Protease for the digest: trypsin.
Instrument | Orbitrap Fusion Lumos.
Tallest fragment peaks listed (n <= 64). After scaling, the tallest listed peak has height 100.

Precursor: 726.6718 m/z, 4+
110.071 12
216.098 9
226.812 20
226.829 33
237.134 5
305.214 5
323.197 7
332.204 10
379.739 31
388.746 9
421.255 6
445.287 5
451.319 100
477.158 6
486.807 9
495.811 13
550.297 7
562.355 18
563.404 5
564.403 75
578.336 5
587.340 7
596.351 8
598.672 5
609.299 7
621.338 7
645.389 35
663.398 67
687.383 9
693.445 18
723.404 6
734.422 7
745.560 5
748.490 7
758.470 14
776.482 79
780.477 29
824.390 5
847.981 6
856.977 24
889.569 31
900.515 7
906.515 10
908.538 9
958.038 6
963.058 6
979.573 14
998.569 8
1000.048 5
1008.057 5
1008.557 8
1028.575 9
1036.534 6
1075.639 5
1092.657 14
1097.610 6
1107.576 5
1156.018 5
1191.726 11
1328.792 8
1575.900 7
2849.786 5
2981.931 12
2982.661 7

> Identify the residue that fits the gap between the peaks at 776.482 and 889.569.
The spacing comes out at 113.087. That corresponds to leucine or isoleucine (L/I), residue mass 113.084.

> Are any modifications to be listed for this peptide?
Yes. The peptide carries the following: a TMTpro tag on the N-terminus and a TMTpro tag on K22.

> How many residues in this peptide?
It contains 22 residues.

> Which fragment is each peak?
y1 451.319; y2 564.403; y3 693.445; y4 780.477; y5 908.538; y6 979.573; y7 1092.657; y8 1191.726; y9 1328.792; y14^2 900.515; y16^2 1008.057; b3 562.355; b4 663.398; b5 776.482; b6 889.569; b13 1575.900; b14^2 856.977; b15^2 906.515; b16^2 963.058; b17^2 998.569; y7-NH3 1075.639; b4-H2O 645.389; b5-H2O 758.470; b14-H2O^2 847.981; b19-NH3^2 1097.610; a5 748.490; internal TN 216.098; internal HV 237.134; internal AIHV 421.255; Imm-H 110.071; intact tag 305.214; y16^2 13C 1008.557

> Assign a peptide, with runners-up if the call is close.
[+304.2071]-SGLTLLTNSAEAIHVLAQSEIK[+304.2071] [99%]

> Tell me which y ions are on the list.
y1, y2, y3, y4, y5, y6, y7, y8, y9, y14 and y16.

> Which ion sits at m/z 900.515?
m/z 900.515: y14^2, the last 14 residues (SAEAIHVLAQSEIK), charge 2+.